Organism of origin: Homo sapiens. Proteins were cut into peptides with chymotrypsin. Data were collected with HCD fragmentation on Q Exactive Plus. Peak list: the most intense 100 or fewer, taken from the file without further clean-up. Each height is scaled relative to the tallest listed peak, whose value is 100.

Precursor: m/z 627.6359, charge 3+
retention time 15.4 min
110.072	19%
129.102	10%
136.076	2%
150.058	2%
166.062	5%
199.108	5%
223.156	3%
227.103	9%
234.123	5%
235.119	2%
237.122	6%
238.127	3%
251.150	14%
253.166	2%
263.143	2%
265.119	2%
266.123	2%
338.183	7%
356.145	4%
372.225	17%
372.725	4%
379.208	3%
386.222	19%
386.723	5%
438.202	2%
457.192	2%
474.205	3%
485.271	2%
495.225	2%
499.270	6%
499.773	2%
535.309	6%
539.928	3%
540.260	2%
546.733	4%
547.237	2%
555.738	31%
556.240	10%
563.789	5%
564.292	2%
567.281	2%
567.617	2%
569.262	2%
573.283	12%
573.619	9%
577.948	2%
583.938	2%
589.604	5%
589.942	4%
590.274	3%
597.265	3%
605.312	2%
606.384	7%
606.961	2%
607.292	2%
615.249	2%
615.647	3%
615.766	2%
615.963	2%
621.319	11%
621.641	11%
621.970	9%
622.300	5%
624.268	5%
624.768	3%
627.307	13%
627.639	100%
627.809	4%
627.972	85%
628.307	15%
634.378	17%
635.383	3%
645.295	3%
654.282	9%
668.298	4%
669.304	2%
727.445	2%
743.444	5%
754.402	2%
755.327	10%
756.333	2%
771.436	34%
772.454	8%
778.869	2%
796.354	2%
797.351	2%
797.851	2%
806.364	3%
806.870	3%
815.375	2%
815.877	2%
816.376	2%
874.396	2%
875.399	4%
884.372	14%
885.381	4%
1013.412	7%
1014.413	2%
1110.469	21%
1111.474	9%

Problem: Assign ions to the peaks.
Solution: p+++ (627.64); p+++ iso1 (627.97); b6+ (771.44); y10++ (555.74); y10+ (1110.47); imm. H (110.07); b6++ (386.22); b5+ (634.38); p+++ iso2 (628.31); y8+ (884.37); p-H2O+++ (621.64); y10++ iso1 (556.24); y7+ (755.33); p-H2O+++ iso1 (621.97); y10+ iso1 (1111.47); internal-PE (227.10); y6+ (654.28); a5+ (606.38); y9+ (1013.41); y2+ (338.18); b8++ (499.27); b4+ (535.31); a6+ (743.44); p-H2O+++ iso2 (622.30); y11++ (624.27); internal-PE-CO (199.11); b6++ iso1 (386.72); b9++ (563.79); y10-H2O++ (546.73); y15+++ (589.94); internal-PEE (356.15); y15-H2O++ (875.40); y8+ iso1 (885.38); b5+ iso1 (635.38); y14++ iso1 (806.87); y11++ iso1 (624.77); y14++ (806.36); y5+ (597.27); y15+++ iso1 (590.27); y9+ iso1 (1014.41); internal-HP (235.12); y14-H2O++ (797.35); y14-H2O++ iso1 (797.85); y13+++ (495.23); y10-H2O++ iso1 (547.24); y7+ iso1 (756.33); b8++ iso1 (499.77); internal-QH (266.12); b9++ iso1 (564.29); imm. Y (136.08); internal-PEET (457.19); b2-NH3+ (253.17); b10-H2O++ (605.31)

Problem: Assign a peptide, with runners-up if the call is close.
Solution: LRQHVHPEETGGSDRY (prob. 99%)